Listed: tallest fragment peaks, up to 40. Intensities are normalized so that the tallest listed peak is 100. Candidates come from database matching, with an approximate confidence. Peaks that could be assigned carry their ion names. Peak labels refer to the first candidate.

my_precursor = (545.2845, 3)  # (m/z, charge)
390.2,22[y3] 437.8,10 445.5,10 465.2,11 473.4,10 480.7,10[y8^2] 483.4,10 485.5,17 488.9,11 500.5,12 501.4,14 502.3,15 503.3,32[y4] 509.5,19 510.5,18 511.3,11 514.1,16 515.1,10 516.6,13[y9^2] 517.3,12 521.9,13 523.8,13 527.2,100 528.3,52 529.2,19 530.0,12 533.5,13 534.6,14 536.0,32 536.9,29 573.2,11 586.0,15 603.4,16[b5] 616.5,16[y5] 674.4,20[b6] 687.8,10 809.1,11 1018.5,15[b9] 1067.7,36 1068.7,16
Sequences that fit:
1. LYNVLADNDLLDQK | fairly confident
Modified residues: none; Share of listed intensity explained: 19%; Backbone bonds with an ion: 5 of 13; Protein match: 4-amino-4-deoxy-L-arabinose transferase (SAMN02745229_01358, A0A1M5XVV1); Location: 491-504; Species: Butyrivibrio fibrisolvens; Residues the ladder does not order: L1-L5, D7-D9, D12-K14

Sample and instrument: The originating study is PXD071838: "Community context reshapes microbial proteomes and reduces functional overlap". For digestion, trypsin was used. MS/MS fragmentation: CID. Low-resolution MS/MS; allow 0.5 m/z on fragment masses.